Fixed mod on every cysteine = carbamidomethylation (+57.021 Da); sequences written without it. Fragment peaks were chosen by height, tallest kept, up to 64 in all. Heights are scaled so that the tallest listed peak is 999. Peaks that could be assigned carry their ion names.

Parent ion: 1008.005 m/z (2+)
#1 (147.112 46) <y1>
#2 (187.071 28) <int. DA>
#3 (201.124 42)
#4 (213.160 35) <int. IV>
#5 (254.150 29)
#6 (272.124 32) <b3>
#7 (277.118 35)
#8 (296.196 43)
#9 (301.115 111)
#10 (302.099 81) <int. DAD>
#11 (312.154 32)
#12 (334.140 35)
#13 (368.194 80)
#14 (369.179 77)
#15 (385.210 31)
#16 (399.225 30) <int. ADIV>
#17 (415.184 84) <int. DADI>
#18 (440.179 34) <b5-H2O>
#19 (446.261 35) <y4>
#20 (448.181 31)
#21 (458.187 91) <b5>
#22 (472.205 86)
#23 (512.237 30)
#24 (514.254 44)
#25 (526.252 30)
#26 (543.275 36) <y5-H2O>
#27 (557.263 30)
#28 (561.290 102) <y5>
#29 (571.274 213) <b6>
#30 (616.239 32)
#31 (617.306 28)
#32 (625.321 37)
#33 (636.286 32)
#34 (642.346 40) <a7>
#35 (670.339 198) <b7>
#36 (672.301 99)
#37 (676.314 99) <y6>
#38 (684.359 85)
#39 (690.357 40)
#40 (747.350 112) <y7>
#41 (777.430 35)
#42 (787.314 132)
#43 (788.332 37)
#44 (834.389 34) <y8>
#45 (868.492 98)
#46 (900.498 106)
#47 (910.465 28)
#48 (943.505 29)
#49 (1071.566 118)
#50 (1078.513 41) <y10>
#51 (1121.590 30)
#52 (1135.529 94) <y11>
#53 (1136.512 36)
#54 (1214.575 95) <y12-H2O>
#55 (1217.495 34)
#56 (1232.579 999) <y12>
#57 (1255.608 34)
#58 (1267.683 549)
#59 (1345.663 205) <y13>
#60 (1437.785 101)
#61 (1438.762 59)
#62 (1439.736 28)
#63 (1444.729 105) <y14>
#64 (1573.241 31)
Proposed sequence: GVDADIVLPGPFSADDIGEK
Confidence in the match: firm
Modified residues: none
Chemical formula: C89H139N21O32
Monoisotopic mass: 2013.9895 Da
Cleavages seen: 13 of 19
Species: Bdellovibrio bacteriovorus
Precursor neutral mass: 2013.995 Da
Order taken from the database: G1-D3, A4-D5, P11-F12, I17-E19

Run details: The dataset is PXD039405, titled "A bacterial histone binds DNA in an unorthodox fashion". Recorded for this sample: organism: Bdellovibrio bacteriovorus; material: cells; extract: whole cell extract; method: Q Exactive, HCD, 120 min gradient. The digestion used trypsin. Precursor fragmentation: HCD.